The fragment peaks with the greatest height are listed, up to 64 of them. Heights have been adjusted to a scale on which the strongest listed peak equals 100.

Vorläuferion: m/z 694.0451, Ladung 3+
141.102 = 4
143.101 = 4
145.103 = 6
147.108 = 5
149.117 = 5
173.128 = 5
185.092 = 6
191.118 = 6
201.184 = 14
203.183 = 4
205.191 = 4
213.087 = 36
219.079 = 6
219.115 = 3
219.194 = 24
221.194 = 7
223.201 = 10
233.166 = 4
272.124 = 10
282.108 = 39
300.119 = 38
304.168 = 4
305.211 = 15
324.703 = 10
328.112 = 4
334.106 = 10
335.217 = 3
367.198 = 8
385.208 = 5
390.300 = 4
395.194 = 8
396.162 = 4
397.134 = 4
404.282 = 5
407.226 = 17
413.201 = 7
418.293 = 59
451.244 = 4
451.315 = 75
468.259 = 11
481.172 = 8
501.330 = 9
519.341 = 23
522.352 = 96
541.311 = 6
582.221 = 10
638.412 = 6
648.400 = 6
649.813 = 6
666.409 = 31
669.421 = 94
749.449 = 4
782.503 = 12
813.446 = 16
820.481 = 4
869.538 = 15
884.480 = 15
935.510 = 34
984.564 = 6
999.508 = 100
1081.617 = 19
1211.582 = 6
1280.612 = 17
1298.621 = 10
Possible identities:
- [+304.2054]-ITFM[+15.9949]ADPDSLFAK[+304.2054] | 99%
Formula: C81[13C]14H150N20[15N]2O27S
Theoretical neutral mass: 2079.1172 Da
Precursor error: -1.8 ppm
Intensity explained: 80%
Backbone bonds with an ion: 12 of 12
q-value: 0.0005
From protein: Thioredoxin domain-containing protein (PHATRDRAFT_38534, B7G651)
Position in protein: 136-148
Taxon: Phaeodactylum tricornutum
Order not fixed by the main ion series: none
Annotated peaks: 451.32 (y1), 522.35 (y2), 669.42 (y3), 335.22 (y3^2+), 782.50 (y4), 869.54 (y5), 984.56 (y6), 1081.62 (y7), 541.31 (y7^2+), 418.29 (b1), 519.34 (b2), 666.41 (b3), 813.45 (b4), 884.48 (b5), 999.51 (b6), 1211.58 (b8), 1298.62 (b9), 501.33 (b2-18), 648.40 (b3-18), 749.45 (b4-64), 820.48 (b5-64), 935.51 (b6-64), 1280.61 (b9-18), 390.30 (a1), 638.41 (a3), 185.09 (internal DP-28), 213.09 (internal DP), 219.08 (internal M[+15.9949]A), 282.11 (internal PDS-18), 300.12 (internal PDS), 328.11 (internal DPD), 334.11 (internal M[+15.9949]AD), 413.20 (internal PDSL), 481.17 (internal FM[+15.9949]AD), 305.21 (whole tag)

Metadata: In terms of species, the sample is from Phaeodactylum tricornutum. The sample: material: cells. The peptides come from proteins digested with trypsin. For these measurements the instrument was LTQ Orbitrap Velos.